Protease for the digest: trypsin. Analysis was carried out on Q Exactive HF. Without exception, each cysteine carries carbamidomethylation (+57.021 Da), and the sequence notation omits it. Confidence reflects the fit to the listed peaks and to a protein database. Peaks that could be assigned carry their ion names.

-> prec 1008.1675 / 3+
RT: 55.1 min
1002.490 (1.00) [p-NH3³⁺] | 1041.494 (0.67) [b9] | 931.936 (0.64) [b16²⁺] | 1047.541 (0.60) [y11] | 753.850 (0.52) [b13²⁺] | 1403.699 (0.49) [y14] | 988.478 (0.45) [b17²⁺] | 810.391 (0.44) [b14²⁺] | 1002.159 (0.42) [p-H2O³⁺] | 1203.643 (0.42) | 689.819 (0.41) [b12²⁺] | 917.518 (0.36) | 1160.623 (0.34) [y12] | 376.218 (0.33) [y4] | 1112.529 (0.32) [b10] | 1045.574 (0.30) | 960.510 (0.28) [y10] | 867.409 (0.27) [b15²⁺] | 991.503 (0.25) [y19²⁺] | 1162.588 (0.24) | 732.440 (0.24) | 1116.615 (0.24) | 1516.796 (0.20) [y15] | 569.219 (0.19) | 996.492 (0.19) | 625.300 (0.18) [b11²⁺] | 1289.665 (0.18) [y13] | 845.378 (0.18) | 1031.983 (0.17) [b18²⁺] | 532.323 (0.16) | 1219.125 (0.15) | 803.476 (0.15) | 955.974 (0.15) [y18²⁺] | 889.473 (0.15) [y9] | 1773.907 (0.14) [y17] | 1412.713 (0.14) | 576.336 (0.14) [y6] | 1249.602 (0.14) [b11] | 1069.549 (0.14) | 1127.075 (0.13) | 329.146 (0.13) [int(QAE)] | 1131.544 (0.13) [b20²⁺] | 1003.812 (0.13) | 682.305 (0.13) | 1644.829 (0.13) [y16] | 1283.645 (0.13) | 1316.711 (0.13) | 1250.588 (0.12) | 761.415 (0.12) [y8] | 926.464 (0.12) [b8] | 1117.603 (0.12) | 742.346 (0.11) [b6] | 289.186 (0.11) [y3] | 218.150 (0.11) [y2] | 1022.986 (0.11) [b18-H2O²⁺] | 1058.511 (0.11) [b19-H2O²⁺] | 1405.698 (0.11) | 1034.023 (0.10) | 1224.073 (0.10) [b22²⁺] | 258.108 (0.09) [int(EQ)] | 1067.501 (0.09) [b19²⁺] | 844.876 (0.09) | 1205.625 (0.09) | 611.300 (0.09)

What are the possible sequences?
RQAEQELADAHEQLNELSAQNASISAAK, confident, 99%

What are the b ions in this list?
b6, b8, b9, b10, b11, b12, b13, b14, b15, b16, b17, b18, b19, b20 and b22.